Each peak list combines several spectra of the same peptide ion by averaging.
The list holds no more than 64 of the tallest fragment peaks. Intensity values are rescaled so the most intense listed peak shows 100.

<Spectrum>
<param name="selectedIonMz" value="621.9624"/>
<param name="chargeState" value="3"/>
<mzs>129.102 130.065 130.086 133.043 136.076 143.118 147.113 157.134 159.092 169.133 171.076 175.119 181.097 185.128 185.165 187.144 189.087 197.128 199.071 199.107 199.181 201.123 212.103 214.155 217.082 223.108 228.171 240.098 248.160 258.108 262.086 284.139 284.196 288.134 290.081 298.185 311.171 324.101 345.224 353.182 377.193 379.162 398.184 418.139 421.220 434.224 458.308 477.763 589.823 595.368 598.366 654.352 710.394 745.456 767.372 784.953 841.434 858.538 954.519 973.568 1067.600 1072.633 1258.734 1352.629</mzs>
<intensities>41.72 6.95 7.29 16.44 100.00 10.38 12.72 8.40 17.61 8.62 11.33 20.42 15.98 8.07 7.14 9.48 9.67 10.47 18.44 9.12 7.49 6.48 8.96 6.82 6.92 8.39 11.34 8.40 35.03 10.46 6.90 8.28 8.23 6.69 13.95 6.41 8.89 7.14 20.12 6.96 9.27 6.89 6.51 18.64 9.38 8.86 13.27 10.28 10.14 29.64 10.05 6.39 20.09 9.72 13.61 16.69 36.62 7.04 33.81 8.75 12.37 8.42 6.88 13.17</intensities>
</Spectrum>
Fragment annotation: 133.043 -> Imm-C(cam); 136.076 -> Imm-Y; 175.119 -> y1; 189.087 -> a2; 199.071 -> b2-18; 217.082 -> b2; 240.098 -> int. EQ-18; 258.108 -> int. EQ; 262.086 -> int. C(cam)E-28; 284.196 -> int. LGL; 290.081 -> int. C(cam)E; 298.185 -> y5^2+; 324.101 -> int. YC(cam); 345.224 -> y3; 418.139 -> int. C(cam)EQ; 421.220 -> y7^2+; 458.308 -> y4; 477.763 -> y8^2+; 589.823 -> y10-17^2+; 595.368 -> y5; 710.394 -> y6; 841.434 -> y7; 954.519 -> y8; 1067.600 -> y9
Leading candidate: ESYC(cam)EQIIMDHLGLR, 0.99
Mods: carbamidomethylation on C4
Calculated monoisotopic mass: 1862.8655 Da
Protein: Protein YhgF (yhgF, P46837)
Species: Escherichia coli

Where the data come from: Organism(s): Escherichia coli. Fragmentation | HCD.